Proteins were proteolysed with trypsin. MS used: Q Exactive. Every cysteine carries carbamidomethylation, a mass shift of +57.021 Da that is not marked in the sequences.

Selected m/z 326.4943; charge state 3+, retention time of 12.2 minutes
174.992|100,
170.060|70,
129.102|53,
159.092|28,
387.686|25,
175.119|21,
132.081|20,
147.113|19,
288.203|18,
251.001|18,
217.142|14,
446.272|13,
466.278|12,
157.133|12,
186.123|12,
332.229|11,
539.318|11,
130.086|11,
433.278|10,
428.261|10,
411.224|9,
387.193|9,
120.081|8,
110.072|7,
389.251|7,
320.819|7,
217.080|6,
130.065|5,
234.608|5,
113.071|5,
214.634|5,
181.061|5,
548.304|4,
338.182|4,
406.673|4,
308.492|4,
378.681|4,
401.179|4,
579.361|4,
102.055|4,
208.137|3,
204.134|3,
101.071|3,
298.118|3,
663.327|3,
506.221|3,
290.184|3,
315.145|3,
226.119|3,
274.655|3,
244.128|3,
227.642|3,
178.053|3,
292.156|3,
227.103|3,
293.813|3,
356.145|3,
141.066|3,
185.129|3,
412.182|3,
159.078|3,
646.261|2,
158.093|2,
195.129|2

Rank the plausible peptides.
WQDDTGKK
Conf.: 0.99

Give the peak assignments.
* 101.071 = Q immonium
* 129.102 = y_1-H2O
* 130.086 = y_1-NH3
* 147.113 = y_1
* 159.092 = W immonium
* 208.137 = y_4-H2O++
* 217.142 = y_4++
* 274.655 = y_5++
* 298.118 = b_2-NH3
* 315.145 = b_2
* 320.819 = precursor-NH3+++
* 332.229 = y_3
* 387.193 = y_7-H2O++
* 387.686 = y_7-NH3++
* 433.278 = y_4
* 548.304 = y_5
* 663.327 = y_6

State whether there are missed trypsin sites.
Missed cleavage count: 1; located after K7.